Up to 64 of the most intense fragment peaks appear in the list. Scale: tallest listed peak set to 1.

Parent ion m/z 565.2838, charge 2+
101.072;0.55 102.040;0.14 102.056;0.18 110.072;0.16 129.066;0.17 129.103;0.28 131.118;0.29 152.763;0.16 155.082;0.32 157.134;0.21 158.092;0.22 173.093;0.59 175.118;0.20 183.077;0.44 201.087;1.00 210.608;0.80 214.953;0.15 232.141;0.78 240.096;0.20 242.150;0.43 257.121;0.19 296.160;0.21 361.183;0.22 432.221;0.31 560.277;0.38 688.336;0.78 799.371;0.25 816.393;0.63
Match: EALQQQAEGR
Est. probability: 0.99
Formula: C45H76N16O18
Calculated monoisotopic mass: 1128.5523 Da
Mass error: +0.6 ppm
Explained intensity: 70%
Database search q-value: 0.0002
From protein: Transcriptional regulator MraZ (mraZ, A0AAE6DH78)
Location: 24-33
Species: Cupriavidus necator
Residues whose order the peaks leave open: E1-A2
Interpreted peaks: 101.072 imm(Q), 102.056 a(1), 158.092 y(1)-NH3, 173.093 a(2), 175.118 y(1), 183.077 b(2)-H2O, 201.087 b(2), 232.141 y(2), 242.150 internal-LQ, 296.160 b(3)-H2O, 361.183 y(3), 432.221 y(4), 560.277 y(5), 688.336 y(6), 799.371 y(7)-NH3, 816.393 y(7)

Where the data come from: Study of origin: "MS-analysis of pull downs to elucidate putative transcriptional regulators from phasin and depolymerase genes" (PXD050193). The analysed material came from Cupriavidus necator H16. Recorded for this sample: strain: Re2058/pCB113 (derived from H16); material: promoter pull-down eluate from crude protein extract; medium: mineral salts medium with canola oil and urea; treatment: promoter DNA pull-down. Digested with trypsin. Spectra from Q Exactive HF. Multiply charged fragments may be listed at their singly charged m/z, since the data were charge-deconvoluted.